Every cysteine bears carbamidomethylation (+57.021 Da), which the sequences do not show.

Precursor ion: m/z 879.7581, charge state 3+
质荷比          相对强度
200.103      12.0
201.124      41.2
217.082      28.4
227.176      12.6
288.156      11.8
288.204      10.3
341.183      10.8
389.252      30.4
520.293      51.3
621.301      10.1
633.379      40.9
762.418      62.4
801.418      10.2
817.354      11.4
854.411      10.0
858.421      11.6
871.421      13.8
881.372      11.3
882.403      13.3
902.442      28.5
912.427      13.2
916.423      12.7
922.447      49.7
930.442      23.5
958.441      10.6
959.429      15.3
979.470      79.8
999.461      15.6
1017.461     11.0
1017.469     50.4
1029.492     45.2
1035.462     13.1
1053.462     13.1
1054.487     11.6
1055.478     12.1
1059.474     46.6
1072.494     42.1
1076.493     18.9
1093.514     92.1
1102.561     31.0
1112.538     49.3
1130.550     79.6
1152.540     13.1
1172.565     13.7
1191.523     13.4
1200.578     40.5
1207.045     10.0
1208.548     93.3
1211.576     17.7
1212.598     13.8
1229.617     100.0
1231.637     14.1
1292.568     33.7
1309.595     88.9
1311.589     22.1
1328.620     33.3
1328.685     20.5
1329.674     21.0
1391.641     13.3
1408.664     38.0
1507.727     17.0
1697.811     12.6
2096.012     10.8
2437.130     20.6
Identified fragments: 288.204 [y2]; 389.252 [y3]; 520.293 [y4]; 633.379 [y5]; 762.418 [y6]; 922.447 [y7]; 979.470 [y8]; 1093.514 [y9]; 1208.548 [y10]; 1309.595 [y11]; 1408.664 [y12]; 1507.727 [y13]; 2437.130 [y21]; 201.124 [b2]; 288.156 [b3]; 916.423 [b8]; 1017.461 [b9]; 1130.550 [b10]; 1229.617 [b11]; 1328.685 [b12]; 858.421 [b16²⁺]; 1076.493 [y9-NH3]; 1191.523 [y10-NH3]; 1292.568 [y11-NH3]; 1391.641 [y12-NH3]; 341.183 [b4-H2O]; 999.461 [b9-H2O]; 1112.538 [b10-H2O]; 1212.598 [b11-NH3]; 1697.811 [b16-H2O]; 1102.561 [a10]; 200.103 [int AQ]; 217.082 [int TD]
Peptide call: SLSAQYEHTIVVTDNGCEIMTLR
Confidence in the match: 99%
PTMs: only the fixed ones
Elemental formula: C111H181N31O39S2
Calculated monoisotopic mass: 2636.2574 Da
Mass error: -1.9 ppm
Cleavages seen: 16 of 22
Measured neutral mass: 2636.252 Da
Residues whose order the peaks leave open: S1-L2, A4-H8, L22-R23

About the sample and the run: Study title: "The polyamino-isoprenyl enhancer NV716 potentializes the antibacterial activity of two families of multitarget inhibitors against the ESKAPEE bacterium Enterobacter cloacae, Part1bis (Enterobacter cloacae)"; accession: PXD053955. The sample under study is from Enterobacter cloacae. Sample details: strain: ATCC 23355; material: cell lysate; extract: streptavidin enrichment of click-labelled proteins. Digested with trypsin. Source instrument: Q Exactive Plus. The software merged each recognised isotope cluster into one peak at charge 1.